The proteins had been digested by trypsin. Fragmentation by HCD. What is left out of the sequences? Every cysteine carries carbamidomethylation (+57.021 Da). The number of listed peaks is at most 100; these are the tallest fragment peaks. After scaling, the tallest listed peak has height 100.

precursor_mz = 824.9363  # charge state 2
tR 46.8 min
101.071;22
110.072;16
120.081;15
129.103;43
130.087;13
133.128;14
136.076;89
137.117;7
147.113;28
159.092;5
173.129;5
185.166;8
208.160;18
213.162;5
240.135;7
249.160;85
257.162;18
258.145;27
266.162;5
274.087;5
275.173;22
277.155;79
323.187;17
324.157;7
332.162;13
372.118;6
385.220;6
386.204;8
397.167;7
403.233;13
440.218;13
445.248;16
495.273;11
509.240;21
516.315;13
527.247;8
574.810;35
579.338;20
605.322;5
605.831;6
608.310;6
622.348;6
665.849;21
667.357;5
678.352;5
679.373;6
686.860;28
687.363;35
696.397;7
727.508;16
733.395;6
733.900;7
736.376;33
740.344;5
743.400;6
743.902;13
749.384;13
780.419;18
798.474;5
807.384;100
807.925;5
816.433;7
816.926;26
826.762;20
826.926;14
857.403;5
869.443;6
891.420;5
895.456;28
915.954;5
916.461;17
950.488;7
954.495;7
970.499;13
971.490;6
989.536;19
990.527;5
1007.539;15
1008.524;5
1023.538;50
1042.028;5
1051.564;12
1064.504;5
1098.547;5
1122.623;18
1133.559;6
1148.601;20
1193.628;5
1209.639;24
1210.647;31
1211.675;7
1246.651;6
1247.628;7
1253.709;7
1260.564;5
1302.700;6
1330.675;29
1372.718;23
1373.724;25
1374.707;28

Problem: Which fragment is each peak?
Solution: {"y1 +K": 147.113, "y2 +Q": 275.173, "y3 +Q": 403.233, "y4 +L": 516.315, "y5 +Y": 679.373, "y6 +T": 780.419, "y7 +D": 895.456, "y8 +K": 1023.538, "y9 +V": 1122.623, "y10 +S": 1209.639, "y10^2": 605.322, "y11 +Y": 1372.718, "y11^2": 686.860, "y12^2 +L": 743.400, "b2 +YL": 277.155, "b3 +Y": 440.218, "b4 +S": 527.247, "b7 +VKD": 869.443, "b8 +T": 970.499, "b9 +Y": 1133.559, "b10 +L": 1246.651, "b11 +Q": 1374.707, "y1-18": 129.103, "y1-17": 130.087, "y2-18": 257.162, "y2-17": 258.145, "y3-18": 385.220, "y3-17": 386.204, "y11-17^2": 678.352, "b4-18": 509.240, "b5-18": 608.310, "a2": 249.160, "parent-17^2": 816.433, "imm(Q)": 101.071, "imm(Y)": 136.076, "y11^2+i": 687.363, "y10+i": 1210.647, "y11+i": 1373.724}

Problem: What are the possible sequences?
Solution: YLYSVKDTYLQQK (firm, 99%)

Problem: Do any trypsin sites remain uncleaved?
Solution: missed=1; after K6.

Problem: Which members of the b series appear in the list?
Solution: b2, b3, b4, b7, b8, b9, b10 and b11.

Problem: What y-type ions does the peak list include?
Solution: y1, y2, y3, y4, y5, y6, y7, y8, y9, y10, y11 and y12.

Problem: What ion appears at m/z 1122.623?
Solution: mz=1122.623; ion=y9; description=the last 9 residues (VKDTYLQQK), charge 1+